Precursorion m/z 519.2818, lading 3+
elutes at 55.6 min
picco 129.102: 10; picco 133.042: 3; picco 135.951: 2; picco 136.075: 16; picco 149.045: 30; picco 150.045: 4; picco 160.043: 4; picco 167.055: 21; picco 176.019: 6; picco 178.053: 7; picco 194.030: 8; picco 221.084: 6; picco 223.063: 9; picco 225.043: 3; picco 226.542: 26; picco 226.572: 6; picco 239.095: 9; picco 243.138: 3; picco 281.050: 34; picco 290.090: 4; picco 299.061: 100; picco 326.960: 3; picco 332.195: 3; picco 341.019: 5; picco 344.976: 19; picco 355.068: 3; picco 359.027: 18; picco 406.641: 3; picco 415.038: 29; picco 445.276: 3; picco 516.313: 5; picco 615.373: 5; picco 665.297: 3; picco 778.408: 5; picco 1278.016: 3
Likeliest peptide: GKGVYC[+57.0215]IYVAIGQK
Confidence in the match: 0.90
PTMs: carbamidomethylation on C6; Calculated mass: 1554.8228 Da; Error: +0.5 ppm; Explained intensity: 12%; Neutral mass: 1554.824 Da; Stretches of unproven order: G1-C6, I7-Y8, G12-K14
Annotation:
129.102	y1-H2O
133.042	immonium C(cam)
136.075	immonium Y
332.195	y3
445.276	y4
516.313	y5
615.373	y6
665.297	b6

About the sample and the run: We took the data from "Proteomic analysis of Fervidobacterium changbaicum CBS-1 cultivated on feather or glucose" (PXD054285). The analysed material came from Fervidobacterium changbaicum. The sample: strain: CBS-1; genome: CP026721. Cleavage enzyme: trypsin. Instrument | Orbitrap Exploris 480.